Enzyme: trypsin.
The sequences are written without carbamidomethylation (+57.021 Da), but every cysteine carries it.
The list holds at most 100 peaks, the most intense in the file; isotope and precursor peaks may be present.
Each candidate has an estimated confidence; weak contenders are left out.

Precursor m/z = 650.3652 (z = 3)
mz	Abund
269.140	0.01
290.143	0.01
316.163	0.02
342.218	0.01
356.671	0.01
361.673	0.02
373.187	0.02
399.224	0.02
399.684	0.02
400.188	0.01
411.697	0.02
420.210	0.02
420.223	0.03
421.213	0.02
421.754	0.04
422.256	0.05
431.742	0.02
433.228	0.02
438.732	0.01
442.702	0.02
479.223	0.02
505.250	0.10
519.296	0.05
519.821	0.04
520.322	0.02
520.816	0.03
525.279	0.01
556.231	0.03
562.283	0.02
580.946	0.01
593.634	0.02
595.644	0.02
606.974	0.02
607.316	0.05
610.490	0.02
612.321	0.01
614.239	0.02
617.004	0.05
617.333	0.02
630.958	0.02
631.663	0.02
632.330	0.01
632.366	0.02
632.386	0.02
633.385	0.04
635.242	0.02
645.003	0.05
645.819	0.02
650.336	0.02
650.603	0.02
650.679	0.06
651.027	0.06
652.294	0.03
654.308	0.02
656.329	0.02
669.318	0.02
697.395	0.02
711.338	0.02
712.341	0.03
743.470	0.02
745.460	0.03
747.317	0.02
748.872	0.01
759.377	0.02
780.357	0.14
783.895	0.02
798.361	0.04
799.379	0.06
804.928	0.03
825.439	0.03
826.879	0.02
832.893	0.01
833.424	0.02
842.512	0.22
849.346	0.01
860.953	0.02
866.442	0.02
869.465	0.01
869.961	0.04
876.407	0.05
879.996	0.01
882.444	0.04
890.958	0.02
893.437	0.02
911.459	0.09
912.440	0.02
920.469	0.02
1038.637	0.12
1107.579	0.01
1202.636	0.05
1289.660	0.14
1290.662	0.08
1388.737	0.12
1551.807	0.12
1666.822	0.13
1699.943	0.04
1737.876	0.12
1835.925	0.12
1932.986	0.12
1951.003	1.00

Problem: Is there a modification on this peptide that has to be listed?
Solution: No, nothing to report.

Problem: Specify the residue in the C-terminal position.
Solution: Lysine (K)

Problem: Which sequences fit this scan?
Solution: NKPANADSLPVPLLVCIK (high)

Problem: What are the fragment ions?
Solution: y3+ +CIK 420.223 | y4+ +V 519.296 | y5+ +L 632.386 | y6+ +L 745.460 | y7+ +P 842.512 | y7++ 421.754 | y9+ +PV 1038.637 | y9++ 519.821 | b5+ 525.279 | b7+ +AD 711.338 | b8+ +S 798.361 | b8++ 399.684 | b9+ +L 911.459 | b11+ +PV 1107.579 | b6-NH3++ 290.143 | b8-H2O+ 780.357 | b9-H2O+ 893.437 | internal LVC 373.187 | internal PANADS 556.231 | b8++ iso1 400.188 | y9++ iso1 520.322
Likely interfering peptide: IGLDYVSCSPFRVPIAR/3 at m/z 650.68, with b4+ 399.224 | b5+ 562.283 | y10+ 1202.636 | y12+ 1388.737 | y13+ 1551.807 | y14+ 1666.822